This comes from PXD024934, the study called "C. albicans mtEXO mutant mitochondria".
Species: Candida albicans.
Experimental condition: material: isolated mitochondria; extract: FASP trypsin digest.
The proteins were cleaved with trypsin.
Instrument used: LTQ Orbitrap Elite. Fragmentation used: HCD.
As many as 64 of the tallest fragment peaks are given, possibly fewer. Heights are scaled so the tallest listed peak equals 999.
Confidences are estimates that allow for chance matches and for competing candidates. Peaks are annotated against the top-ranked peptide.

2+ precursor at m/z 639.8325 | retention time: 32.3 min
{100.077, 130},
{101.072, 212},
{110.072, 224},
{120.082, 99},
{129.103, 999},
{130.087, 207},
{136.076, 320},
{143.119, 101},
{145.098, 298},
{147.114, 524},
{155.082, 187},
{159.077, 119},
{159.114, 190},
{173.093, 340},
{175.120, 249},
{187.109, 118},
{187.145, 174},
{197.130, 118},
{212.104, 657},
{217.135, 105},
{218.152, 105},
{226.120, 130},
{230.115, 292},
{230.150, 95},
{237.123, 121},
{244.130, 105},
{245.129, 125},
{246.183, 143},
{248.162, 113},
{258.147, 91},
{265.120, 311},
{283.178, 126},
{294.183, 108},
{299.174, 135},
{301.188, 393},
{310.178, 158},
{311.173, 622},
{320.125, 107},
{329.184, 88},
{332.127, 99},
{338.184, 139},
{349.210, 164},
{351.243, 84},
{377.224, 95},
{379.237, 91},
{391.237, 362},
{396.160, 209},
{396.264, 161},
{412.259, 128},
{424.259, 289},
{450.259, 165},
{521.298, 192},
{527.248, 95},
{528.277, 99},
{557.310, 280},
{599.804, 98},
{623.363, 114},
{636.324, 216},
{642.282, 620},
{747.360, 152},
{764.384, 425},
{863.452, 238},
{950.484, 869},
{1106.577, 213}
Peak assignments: [(147.114, "y(1)"), (248.162, "y(2)"), (349.210, "y(3)"), (450.259, "y(4)"), (521.298, "y(5)"), (636.324, "y(6)"), (764.384, "y(7)"), (863.452, "y(8)"), (950.484, "y(9)"), (1106.577, "y(11)"), (173.093, "b(2)"), (230.115, "b(3)"), (329.184, "b(4)"), (129.103, "y(1)-H2O"), (130.087, "y(1)-NH3"), (230.150, "y(2)-H2O"), (747.360, "y(7)-NH3"), (155.082, "b(2)-H2O"), (212.104, "b(3)-H2O"), (311.173, "b(4)-H2O"), (145.098, "a(2)"), (301.188, "a(4)"), (159.077, "int TG"), (159.114, "int VS-CO"), (187.109, "int VS"), (226.120, "int GVS-H2O"), (244.130, "int GVS"), (258.147, "int TGV"), (101.072, "Imm-Q")]
Call: ATGVSVQDATTTK
Estimated probability: 99%
Other contenders: none close
Monoisotopic mass: 1277.6463 Da; Mass error: +3.2 ppm; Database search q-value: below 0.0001; Source protein: Peroxisome biogenesis protein (CAALFM_C200190CA, Q5ACV4); Residues: 425-437; Taxon: Candida albicans; Residues the ladder does not order: A1-T2